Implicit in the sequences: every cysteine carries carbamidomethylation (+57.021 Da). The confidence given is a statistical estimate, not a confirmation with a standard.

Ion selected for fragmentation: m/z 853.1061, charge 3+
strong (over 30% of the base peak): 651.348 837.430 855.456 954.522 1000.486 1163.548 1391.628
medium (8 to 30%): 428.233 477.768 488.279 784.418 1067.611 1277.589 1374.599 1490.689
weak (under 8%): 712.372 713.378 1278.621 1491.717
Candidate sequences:
1. AVEKGEVAAVLVNNYYWYALER (confidence 0.99)
Modified residues: none
Chemical formula: C119H177N29O34
Error: -1.9 ppm
Explained intensity: 98%
Backbone bonds with an ion: 12 of 21
Observed mass: 2556.296 Da
Order not shown by the fragments: A1-V7, A19-R22
Assignments:
| m/z | ion |
|---|---|
| 954.52 | b_10 |
| 1000.49 | y_7 |
| 855.46 | b_9 |
| 1391.63 | y_10 |
| 837.43 | y_6 |
| 651.35 | y_5 |
| 1163.55 | y_8 |
| 1277.59 | y_9 |
| 1067.61 | b_11 |
| 428.23 | b_9²⁺ |
| 488.28 | y_4 |
| 1490.69 | y_11 |
| 477.77 | b_10²⁺ |
| 1374.60 | y_10-NH3 |
| 784.42 | b_8 |
| 713.38 | b_7 |

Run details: Sample: Pseudomonas putida KT2440. Sample conditions: strain: PaW85 (KT2440 isogenic); material: whole cells; genotype: wild type; medium: M9 glucose + casamino acids; time: mid-log phase. Proteins were digested with trypsin. The measurements were made on LTQ Orbitrap XL.